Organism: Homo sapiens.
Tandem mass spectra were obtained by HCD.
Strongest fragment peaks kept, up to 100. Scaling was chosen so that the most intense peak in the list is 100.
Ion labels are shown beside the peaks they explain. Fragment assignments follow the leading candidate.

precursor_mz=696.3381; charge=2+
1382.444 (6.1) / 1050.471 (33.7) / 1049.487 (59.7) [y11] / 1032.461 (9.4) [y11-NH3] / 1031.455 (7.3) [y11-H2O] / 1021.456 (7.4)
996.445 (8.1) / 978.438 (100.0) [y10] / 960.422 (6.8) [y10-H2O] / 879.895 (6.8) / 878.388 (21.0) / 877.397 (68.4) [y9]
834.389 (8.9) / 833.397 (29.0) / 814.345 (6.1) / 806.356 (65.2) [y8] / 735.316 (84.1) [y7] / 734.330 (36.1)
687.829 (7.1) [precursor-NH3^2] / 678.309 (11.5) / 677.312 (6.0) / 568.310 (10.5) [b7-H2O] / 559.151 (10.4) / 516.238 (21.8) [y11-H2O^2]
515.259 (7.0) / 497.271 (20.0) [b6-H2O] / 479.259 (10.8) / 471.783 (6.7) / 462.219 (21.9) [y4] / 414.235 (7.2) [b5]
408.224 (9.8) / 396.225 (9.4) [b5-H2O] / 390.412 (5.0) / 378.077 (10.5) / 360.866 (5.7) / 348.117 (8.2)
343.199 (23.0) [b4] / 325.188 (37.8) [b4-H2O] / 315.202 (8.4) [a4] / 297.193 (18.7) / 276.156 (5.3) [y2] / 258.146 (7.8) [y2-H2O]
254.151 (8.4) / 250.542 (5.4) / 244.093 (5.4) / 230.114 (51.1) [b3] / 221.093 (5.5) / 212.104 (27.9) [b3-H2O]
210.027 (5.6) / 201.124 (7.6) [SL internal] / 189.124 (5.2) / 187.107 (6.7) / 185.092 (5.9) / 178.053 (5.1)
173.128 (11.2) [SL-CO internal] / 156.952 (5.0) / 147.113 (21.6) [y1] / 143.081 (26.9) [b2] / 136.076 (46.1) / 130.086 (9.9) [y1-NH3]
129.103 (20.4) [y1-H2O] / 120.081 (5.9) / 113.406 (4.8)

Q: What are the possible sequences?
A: {"AASLATAAGSEDAEK": "99%"}